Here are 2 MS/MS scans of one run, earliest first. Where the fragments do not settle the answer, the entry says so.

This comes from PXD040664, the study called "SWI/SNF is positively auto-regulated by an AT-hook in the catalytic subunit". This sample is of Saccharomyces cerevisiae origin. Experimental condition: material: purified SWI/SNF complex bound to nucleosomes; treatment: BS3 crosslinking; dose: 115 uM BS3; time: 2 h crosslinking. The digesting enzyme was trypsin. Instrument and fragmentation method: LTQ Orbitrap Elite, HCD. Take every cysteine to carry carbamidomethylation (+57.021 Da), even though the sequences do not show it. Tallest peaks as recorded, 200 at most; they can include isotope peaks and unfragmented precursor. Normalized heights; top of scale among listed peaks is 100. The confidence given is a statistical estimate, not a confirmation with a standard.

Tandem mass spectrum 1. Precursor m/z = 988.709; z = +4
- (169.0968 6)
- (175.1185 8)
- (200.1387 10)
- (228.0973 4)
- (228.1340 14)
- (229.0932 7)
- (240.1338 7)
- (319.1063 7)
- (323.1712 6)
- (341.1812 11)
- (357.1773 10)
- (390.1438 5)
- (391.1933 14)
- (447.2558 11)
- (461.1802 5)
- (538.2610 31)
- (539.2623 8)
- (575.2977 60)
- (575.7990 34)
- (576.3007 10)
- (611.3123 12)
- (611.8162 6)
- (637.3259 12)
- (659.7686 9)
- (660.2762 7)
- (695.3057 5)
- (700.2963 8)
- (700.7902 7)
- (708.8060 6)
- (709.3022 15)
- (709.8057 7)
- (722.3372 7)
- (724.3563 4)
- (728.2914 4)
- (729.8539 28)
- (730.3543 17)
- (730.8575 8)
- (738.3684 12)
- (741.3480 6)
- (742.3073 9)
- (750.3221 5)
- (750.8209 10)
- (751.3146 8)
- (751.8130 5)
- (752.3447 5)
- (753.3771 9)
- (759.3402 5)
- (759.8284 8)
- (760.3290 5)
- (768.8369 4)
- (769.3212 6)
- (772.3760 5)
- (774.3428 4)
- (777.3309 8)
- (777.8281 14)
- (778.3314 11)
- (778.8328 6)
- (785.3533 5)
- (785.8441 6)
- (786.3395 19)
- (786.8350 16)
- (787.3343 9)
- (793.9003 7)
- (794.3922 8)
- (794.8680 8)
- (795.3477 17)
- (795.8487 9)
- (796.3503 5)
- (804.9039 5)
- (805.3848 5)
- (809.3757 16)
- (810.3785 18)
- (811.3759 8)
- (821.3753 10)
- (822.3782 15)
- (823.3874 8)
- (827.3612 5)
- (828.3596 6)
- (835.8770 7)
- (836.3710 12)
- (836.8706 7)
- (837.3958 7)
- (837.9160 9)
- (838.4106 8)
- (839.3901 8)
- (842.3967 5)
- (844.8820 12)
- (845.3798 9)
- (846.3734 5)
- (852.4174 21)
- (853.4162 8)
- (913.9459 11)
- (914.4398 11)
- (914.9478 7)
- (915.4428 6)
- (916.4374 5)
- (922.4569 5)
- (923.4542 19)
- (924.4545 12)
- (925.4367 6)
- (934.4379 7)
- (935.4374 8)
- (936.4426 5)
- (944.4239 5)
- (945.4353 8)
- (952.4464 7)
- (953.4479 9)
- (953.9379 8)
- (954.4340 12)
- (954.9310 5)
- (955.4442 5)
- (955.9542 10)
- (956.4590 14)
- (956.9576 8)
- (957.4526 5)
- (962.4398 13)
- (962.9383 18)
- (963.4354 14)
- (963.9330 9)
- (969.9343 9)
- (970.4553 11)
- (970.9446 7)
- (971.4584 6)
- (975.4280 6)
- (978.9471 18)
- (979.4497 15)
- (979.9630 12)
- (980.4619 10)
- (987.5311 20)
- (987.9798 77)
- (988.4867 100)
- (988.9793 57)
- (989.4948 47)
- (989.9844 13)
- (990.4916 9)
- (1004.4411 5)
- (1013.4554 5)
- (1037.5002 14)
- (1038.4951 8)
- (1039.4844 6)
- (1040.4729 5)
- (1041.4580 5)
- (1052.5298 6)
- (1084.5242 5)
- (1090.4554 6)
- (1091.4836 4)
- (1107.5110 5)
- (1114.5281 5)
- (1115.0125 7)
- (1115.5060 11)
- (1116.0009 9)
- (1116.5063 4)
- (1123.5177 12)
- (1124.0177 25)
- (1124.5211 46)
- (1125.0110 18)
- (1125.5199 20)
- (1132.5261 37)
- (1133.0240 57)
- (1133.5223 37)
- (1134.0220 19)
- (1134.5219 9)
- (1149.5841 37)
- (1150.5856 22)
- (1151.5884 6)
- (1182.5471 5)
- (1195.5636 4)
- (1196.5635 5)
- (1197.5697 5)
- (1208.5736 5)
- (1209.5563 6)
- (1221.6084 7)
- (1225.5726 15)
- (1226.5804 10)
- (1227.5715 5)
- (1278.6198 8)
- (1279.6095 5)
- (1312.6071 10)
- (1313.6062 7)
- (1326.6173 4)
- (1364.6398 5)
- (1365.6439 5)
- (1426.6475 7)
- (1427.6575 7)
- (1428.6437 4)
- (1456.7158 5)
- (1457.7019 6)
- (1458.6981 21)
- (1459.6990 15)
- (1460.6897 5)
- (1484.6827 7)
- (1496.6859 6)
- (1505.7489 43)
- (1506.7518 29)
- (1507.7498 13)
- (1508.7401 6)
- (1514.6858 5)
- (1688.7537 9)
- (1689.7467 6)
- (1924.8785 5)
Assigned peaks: 175.1185 is y1 | 229.0932 is b2 | 240.1338 is internal PAA | 341.1812 is internal PAAT | 391.1933 is y3 | 538.2610 is y4 | 539.2623 is y4 isotope | 637.3259 is y5 | 659.7686 is b12++ | 660.2762 is b12++ isotope | 700.2963 is b13-H2O++ | 709.3022 is b13++ | 709.8057 is b13++ isotope | 738.3684 is y6 | 750.8209 is b14-H2O++ | 759.8284 is b14++ | 760.3290 is b14++ isotope | 774.3428 is b7 | 786.3395 is b15-H2O++ | 786.8350 is b15-H2O++ isotope | 787.3343 is b15-H2O++ 2nd isotope | 795.3477 is b15++ | 795.8487 is b15++ isotope | 796.3503 is b15++ 2nd isotope | 821.3753 is y15++ | 835.8770 is b16-H2O++ | 836.3710 is b16-NH3++ | 836.8706 is b16-NH3++ isotope | 844.8820 is b16++ | 845.3798 is b16++ isotope | 852.4174 is y7 | 853.4162 is y7 isotope | 923.4542 is y8 | 924.4545 is y8 isotope | 953.4479 is y18-H2O++ | 953.9379 is y18-NH3++ | 954.4340 is y18-NH3++ isotope | 954.9310 is y18-NH3++ 2nd isotope | 962.4398 is y18++ | 962.9383 is y18++ isotope | 963.4354 is y18++ 2nd isotope | 963.9330 is y18++ 3rd isotope | 975.4280 is b9 | 1004.4411 is y19-NH3++ | 1037.5002 is y9 | 1038.4951 is y9 isotope | 1039.4844 is y20-H2O++ | 1090.4554 is b10 | 1107.5110 is y10-NH3 | 1123.5177 is y22-H2O++ | 1124.0177 is y22-NH3++ | 1124.5211 is y10 | 1125.5199 is y10 isotope | 1132.5261 is y22++ | 1133.0240 is y22++ isotope | 1133.5223 is y22++ 2nd isotope | 1134.0220 is y22++ 3rd isotope | 1208.5736 is y11-NH3 | 1225.5726 is y11 | 1226.5804 is y11 isotope | 1312.6071 is y12 | 1313.6062 is y12 isotope | 1365.6439 is y27-H2O++ | 1426.6475 is y13 | 1427.6575 is y13 isotope | 1688.7537 is b16 | 1689.7467 is b16 isotope
Match: NNSN(deam)NKTSNN(deam)NNVTAVPAATPANTNNSTSNANTVFSER (0.10); NNSN(deam)N(deam)KTSNNNNVTAVPAATPANTNNSTSNANTVFSER (0.10); NNSNN(deam)KTSNN(deam)NNVTAVPAATPANTNNSTSNANTVFSER (0.10); NNSN(deam)NKTSN(deam)NNNVTAVPAATPANTNNSTSNANTVFSER (0.10); none of these (0.60)

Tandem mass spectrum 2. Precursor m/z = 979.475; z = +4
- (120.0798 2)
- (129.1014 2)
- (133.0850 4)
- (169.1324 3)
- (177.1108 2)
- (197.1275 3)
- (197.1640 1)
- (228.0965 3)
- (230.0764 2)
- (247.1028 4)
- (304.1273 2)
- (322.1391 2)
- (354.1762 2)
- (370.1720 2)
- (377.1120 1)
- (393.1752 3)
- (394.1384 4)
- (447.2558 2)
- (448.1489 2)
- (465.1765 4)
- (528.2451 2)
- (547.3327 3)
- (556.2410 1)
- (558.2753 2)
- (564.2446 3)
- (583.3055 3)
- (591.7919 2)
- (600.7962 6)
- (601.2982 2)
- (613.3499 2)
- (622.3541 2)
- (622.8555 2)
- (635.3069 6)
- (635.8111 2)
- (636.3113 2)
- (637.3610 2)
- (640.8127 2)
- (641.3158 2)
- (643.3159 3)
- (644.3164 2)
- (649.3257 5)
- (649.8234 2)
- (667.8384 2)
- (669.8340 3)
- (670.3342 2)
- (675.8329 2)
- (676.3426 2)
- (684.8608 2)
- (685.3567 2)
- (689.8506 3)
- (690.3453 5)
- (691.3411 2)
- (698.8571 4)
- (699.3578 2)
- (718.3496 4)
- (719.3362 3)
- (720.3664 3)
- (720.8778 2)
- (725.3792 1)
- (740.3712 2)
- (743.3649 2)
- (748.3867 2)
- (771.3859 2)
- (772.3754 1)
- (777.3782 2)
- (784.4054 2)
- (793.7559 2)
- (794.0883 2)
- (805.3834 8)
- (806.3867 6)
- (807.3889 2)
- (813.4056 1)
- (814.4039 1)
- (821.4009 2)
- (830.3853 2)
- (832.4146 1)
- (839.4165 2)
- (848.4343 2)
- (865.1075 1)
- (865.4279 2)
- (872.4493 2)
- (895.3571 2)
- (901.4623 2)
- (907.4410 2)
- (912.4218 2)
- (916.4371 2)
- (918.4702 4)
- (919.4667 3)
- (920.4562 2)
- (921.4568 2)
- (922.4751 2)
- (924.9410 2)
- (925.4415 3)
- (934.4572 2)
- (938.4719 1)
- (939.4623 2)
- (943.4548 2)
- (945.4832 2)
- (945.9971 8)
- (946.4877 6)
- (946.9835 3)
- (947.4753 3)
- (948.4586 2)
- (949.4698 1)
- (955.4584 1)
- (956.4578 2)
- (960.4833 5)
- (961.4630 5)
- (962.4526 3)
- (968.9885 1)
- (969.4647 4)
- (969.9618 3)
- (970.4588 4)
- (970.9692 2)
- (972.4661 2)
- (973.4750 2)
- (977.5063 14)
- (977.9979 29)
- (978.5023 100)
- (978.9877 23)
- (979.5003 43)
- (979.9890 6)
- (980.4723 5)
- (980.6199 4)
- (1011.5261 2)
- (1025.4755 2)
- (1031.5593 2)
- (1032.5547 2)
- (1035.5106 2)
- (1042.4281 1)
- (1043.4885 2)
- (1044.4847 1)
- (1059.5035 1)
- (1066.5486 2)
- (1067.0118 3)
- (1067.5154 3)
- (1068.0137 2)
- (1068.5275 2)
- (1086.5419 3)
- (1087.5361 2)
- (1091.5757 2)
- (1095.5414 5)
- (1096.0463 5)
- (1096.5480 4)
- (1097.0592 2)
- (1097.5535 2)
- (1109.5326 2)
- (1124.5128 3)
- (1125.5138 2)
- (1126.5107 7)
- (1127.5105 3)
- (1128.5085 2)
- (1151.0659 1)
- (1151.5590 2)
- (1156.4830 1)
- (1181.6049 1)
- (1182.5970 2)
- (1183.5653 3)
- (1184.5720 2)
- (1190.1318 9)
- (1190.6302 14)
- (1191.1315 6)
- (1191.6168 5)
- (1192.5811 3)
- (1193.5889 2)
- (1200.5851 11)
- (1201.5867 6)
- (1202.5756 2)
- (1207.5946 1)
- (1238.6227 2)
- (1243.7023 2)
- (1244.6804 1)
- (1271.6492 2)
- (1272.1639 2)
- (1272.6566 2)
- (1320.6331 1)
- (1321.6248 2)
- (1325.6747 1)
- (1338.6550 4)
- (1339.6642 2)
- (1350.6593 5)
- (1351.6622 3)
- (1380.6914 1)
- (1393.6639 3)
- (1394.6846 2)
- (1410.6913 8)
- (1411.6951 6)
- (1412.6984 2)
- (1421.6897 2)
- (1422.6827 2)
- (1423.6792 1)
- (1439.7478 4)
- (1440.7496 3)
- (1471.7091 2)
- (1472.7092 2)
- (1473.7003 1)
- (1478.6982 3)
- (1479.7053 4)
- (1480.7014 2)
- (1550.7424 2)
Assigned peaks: 120.0798 is immonium F | 230.0764 is y2-NH3 | 247.1028 is y2 | 377.1120 is y3-NH3 | 394.1384 is y3 | 448.1489 is y4-NH3 | 465.1765 is y4 | 558.2753 is b5 | 564.2446 is y5 | 583.3055 is internal PVVATD | 591.7919 is b11-H2O++ | 600.7962 is b11++ | 601.2982 is b11++ isotope | 640.8127 is b12-NH3++ | 641.3158 is b12-NH3++ isotope | 649.3257 is b12++ | 649.8234 is b12++ isotope | 689.8506 is b13-H2O++ | 690.3453 is b13-NH3++ | 698.8571 is b13++ | 699.3578 is b13++ isotope | 748.3867 is b14++ | 901.4623 is b8 | 1086.5419 is b10 | 1087.5361 is b10 isotope | 1124.5128 is y21++ | 1183.5653 is b11-NH3 | 1184.5720 is b11-NH3 isotope | 1200.5851 is b11 | 1201.5867 is b11 isotope
Match: LDTEVKNTNANPVVATDPVAAKPDNLANFSN(deam)EVAM(ox)NN (0.35); LDTEVKNTNANPVVATDPVAAKPDNLAN(deam)FSNEVAM(ox)NN (0.20); LDTEVKNTNANPVVATDPVAAKPDN(deam)LANFSNEVAM(ox)NN (0.20); LDTEVKNTNANPVVATDPVAAKPDNLANFSNEVAM(ox)NN via the M+1 peak (0.05); none of these (0.20)